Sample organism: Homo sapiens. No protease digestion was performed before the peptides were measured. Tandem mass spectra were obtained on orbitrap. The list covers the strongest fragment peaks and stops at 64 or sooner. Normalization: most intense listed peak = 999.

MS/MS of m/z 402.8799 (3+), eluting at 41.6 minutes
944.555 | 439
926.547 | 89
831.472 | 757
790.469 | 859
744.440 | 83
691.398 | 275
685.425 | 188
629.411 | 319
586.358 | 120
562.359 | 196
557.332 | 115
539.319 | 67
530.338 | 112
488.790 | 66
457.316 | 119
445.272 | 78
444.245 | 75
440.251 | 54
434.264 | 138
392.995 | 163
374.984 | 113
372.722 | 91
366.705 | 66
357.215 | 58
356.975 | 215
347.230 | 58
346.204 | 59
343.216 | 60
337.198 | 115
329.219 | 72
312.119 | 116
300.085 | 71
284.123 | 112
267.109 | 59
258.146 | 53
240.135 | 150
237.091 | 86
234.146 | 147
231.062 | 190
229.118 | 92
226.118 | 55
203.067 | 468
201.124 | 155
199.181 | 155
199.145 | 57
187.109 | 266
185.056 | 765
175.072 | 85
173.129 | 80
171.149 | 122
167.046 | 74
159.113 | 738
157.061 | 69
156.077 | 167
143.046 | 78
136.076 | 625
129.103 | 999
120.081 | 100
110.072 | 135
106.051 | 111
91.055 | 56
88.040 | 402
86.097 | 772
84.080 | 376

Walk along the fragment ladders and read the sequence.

From precursor m/z 402.8799 and charge 3+, the neutral mass comes to 1205.618 Da.

y series, read from the C-terminus, starting from water plus a proton (19.018):
y1 106.051: +87.033 = S
y2 234.146: +128.095 = K
y3 347.230: +113.084 = L/I
y4 434.264: +87.034 = S
y5 562.359: +128.095 = K
y6 691.398: +129.039 = E
y7 790.469: +99.071 = V
From the final y ion to the whole peptide (MH+): 416.16 = a gap (residues unknown)

That gives (416.16 Da)VEKSLKS; these steps do not settle the rest. L = Leu or Ile.

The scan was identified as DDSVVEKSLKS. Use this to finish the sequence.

DDSV accounts for the 416.16 gap (calc. 416.154).
Calculated mass 1205.614 Da; observed 1205.618 Da.

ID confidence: 99%
Marked peaks: 106.051 y1; 234.146 y2; 347.230 y3; 434.264 y4; 562.359 y5; 691.398 y6; 346.204 y6^2; 790.469 y7; 445.272 y8^2; 488.790 y9^2; 231.062 b2; 329.219 y3-18; 337.198 y6-18^2; 300.085 b3-18; 88.040 a1; 203.067 a2; 357.215 int VEK; 444.245 int VEKS; 457.316 int KSLK; 84.080 immonium K-17; 86.097 immonium L/I